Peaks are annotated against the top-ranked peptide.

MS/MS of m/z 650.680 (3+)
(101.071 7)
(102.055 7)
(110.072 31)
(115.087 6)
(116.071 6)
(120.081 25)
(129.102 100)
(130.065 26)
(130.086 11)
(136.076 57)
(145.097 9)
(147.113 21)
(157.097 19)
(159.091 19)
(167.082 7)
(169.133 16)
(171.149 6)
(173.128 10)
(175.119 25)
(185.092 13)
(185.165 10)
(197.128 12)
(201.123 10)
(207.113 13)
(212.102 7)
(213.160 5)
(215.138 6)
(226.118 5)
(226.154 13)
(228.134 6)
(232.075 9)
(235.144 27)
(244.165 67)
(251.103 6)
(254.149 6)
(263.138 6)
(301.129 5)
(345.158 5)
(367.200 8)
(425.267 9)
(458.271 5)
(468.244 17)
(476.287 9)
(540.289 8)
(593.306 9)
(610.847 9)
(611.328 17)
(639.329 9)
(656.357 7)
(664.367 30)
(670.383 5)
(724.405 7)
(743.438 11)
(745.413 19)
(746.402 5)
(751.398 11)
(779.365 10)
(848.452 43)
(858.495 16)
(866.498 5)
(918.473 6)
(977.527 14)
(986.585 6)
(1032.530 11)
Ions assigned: 129.102 = y1-H2O+, 136.076 = imm Y, 848.452 = y8+, 664.367 = y6+, 235.144 = a2+, 147.113 = y1+, 159.091 = imm W, 468.244 = y4+, 1032.530 = y10+, 130.086 = y1-NH3+, 751.398 = y7+, 367.200 = y3+, 918.473 = b7+, 263.138 = b2+
Possible sequences: {"YVKLNWNPSPSPVTGYK": 0.90}
Chemical formula: C92H136N22O25; Monoisotopic mass: 1949.0047 Da; Intensity explained: 39%; Cleavages seen: 8 of 16; Protein: Collagen alpha-1(XII) chain (COL12A1, Q99715); Location: 349-365; Organism: Homo sapiens; Precursor neutral mass: 1949.018 Da; Residues the ladder does not order: Y1-V2, K3-N7, P8-S9, P12-V13, G15-Y16

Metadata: Organism: Homo sapiens. Experimental condition: material: primary fibroblasts; treatment: untreated control; extract: nuclear protein fraction; method: LC-MS/MS Q Exactive, data-dependent, label-free. The protease here was trypsin. How were the ions fragmented? By HCD.